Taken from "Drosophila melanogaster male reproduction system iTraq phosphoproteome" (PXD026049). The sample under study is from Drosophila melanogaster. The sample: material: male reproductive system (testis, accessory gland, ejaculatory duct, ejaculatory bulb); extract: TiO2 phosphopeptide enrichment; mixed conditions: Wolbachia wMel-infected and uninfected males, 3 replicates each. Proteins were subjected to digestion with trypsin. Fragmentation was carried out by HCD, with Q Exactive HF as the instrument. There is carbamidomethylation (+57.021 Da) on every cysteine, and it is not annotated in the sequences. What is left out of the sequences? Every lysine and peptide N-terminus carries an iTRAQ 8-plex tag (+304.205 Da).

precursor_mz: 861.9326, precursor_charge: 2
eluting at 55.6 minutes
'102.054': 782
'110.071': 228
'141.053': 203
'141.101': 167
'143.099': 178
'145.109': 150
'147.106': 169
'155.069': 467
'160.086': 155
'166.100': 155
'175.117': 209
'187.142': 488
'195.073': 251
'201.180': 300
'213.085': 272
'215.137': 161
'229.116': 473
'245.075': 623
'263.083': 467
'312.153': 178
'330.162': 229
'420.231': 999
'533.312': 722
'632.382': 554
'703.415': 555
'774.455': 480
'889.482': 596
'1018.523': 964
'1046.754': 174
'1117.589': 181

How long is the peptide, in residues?
It contains 13 residues.

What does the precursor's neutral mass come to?
1721.851 Da, found by subtracting 1.00728 from the m/z and multiplying the difference by 2.

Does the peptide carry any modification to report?
No modification to report.

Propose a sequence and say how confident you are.
DIVAADEVETLDE, 0.99

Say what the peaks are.
102.054: E immonium; 187.142: int(TL-CO); 215.137: int(TL); 229.116: int(EV); 245.075: y(2)-H2O; 263.083: y(2); 312.153: int(VET-H2O); 330.162: int(VET); 420.231: b(1); 533.312: b(2); 632.382: b(3); 703.415: b(4); 774.455: b(5); 889.482: b(6); 1018.523: b(7); 1117.589: b(8)

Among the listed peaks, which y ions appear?
y2.

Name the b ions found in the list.
b1, b2, b3, b4, b5, b6, b7 and b8.

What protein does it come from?
Eukaryotic translation initiation factor 4E-binding protein Mextli (mxt, Q9VR35), residues 641 to 653; it is shared, with other genes numbering 1.

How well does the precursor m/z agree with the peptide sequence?
The calculated m/z comes out at 861.9330, for an error of -0.4 ppm.